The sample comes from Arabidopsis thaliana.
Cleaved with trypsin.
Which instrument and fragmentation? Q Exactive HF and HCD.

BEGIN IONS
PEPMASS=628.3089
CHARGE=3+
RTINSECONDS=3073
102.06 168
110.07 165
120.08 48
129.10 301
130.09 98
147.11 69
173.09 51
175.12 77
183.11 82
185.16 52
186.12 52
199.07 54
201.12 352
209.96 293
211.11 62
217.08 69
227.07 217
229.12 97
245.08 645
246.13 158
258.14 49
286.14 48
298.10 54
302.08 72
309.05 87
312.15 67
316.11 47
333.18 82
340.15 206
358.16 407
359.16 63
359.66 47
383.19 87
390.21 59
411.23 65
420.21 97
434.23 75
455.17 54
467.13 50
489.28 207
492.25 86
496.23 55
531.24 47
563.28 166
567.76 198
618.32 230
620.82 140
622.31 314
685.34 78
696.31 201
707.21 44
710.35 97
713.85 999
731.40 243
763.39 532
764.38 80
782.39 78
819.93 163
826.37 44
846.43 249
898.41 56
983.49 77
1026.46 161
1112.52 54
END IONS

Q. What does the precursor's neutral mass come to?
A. 1881.905 Da, found by subtracting 1.00728 from the m/z and multiplying the difference by 3.

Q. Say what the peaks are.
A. 713.85 (y12++), 245.08 (b2), 763.39 (y13++), 358.16 (b3), 201.12 (int DL-CO), 622.31 (precursor-H2O+++), 846.43 (y7), 731.40 (y6), 618.32 (y5), 227.07 (b2-H2O), 489.28 (y4), 340.15 (b3-H2O), 567.76 (b10-H2O++), 102.06 (a1), 110.07 (Imm-H), 819.93 (y14++), 620.82 (y10++), 229.12 (int DL), 492.25 (y8++), 685.34 (y11++), 175.12 (y1), 983.49 (y8), 217.08 (a2), 390.21 (y3), 496.23 (b5-H2O), 1112.52 (y9), 258.14 (int EK)

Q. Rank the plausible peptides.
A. EDLVGEKEHDLEVQSR
Confidence: 99%

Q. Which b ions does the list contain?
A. b2 and b3.

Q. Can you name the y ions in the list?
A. y1, y3, y4, y5, y6, y7, y8, y9, y10, y11, y12, y13 and y14.

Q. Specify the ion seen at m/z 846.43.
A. At m/z 846.43 the ion is y7, which denotes the last 7 residues (DLEVQSR), charge 1+.